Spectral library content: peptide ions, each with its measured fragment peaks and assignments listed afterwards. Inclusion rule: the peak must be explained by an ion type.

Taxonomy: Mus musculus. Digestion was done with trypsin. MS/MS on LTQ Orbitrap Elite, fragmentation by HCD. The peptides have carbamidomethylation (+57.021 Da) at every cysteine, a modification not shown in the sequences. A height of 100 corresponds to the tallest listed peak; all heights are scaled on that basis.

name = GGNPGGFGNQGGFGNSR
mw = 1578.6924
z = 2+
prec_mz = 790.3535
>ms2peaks
  676.309, 100 "y14^2"
  781.841, 24 "precursor-NH3^2"
  993.444, 15 "y10"
  694.324, 11 "y7"
  1197.535, 8 "y12"
  570.228, 7 "b7-NH3"
  667.798, 7 "y14-NH3^2"
  433.215, 6 "y4"
  781.350, 5 "precursor-H2O^2"
  637.302, 5 "y6"
  366.140, 5 "b5-NH3"
  733.329, 5 "y15^2"
  822.391, 4 "y8"
  587.253, 4 "b7"
  262.151, 4 "y2"
  229.093, 4 "b3"
  1255.554, 4 "y13 M+1"
  936.437, 4 "y9"
  580.279, 3 "y5"
  1254.554, 3 "y13"
  667.304, 3 "y14-H2O^2"
  1147.482, 2 "b13"
  886.388, 2 "b10"
  423.164, 2 "b6-NH3"
  440.188, 2 "b6"
  599.267, 2 "y12^2"
  1140.517, 2 "y11"
  530.235, 2 "PGGFGN internal"
Reliability: 99%

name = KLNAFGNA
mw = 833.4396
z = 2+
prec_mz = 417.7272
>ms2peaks
  120.081, 100 "imm(F)"
  427.267, 46 "b4"
  574.333, 26 "b5"
  745.396, 17 "b7"
  187.071, 16 "y2-NH3"
  631.357, 15 "b6"
  333.156, 14 "NAF internal"
  90.055, 13 "y1"
  244.094, 13 "y3-NH3"
  557.310, 12 "b5-NH3"
  410.242, 11 "b4-NH3"
  408.719, 11 "precursor-H2O^2"
  186.087, 10 "y2-H2O"
  204.098, 9 "y2"
Reliability: 98%